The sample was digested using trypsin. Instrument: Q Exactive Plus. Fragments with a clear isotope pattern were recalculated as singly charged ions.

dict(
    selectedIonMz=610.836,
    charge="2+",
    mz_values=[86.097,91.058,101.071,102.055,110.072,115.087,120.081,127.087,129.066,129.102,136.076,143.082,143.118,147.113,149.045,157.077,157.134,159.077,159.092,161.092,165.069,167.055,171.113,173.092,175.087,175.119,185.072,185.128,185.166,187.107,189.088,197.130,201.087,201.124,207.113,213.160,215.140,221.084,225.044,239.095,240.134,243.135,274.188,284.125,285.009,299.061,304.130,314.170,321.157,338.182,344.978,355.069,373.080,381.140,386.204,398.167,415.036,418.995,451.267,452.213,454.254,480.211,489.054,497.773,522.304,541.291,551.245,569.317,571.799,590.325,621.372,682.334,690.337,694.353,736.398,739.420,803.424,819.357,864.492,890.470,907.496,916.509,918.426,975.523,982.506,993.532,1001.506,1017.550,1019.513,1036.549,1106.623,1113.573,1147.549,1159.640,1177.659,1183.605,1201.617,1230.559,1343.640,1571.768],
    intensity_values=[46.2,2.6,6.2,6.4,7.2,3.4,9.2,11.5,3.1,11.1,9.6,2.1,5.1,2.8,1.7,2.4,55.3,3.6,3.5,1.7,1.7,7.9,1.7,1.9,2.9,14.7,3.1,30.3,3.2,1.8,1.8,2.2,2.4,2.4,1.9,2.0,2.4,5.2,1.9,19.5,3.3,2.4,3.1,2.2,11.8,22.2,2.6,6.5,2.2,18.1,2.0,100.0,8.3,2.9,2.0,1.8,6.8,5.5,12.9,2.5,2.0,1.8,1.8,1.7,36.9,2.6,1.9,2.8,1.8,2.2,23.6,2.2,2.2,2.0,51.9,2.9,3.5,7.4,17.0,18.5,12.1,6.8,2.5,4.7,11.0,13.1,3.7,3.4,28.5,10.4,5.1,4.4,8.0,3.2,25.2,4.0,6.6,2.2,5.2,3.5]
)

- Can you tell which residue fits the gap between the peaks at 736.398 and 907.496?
  Difference 171.098, in line with lysine (K) with carbamylation (residue mass 171.101).

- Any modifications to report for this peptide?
  Yes, it carries carbamylation on K4.

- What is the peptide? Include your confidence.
  ALEK[Carbamyl]DVALYR
Confidence: 0.90

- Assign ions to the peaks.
  imm. L/I: 86.097
imm. E: 102.055
imm. Y: 136.076
internal VA-CO: 143.118
a2: 157.134
internal VA: 171.113
y1: 175.119
b2: 185.128
internal LE-CO: 215.140
internal LE: 243.135
b3: 314.170
y2-NH3: 321.157
y2: 338.182
internal K[Carbamyl]DV: 386.204
y3: 451.267
y7++: 454.254
y4: 522.304
y5: 621.372
b6-NH3: 682.334
y6: 736.398
y7-NH3: 890.470
y7: 907.496
y8-NH3: 1019.513
y8: 1036.549

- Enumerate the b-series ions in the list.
  b2 and b3.

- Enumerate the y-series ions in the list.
  y1, y2, y3, y4, y5, y6, y7 and y8.

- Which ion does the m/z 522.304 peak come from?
  The ion y4 accounts for m/z 522.304: the last 4 residues (ALYR), charge 1+.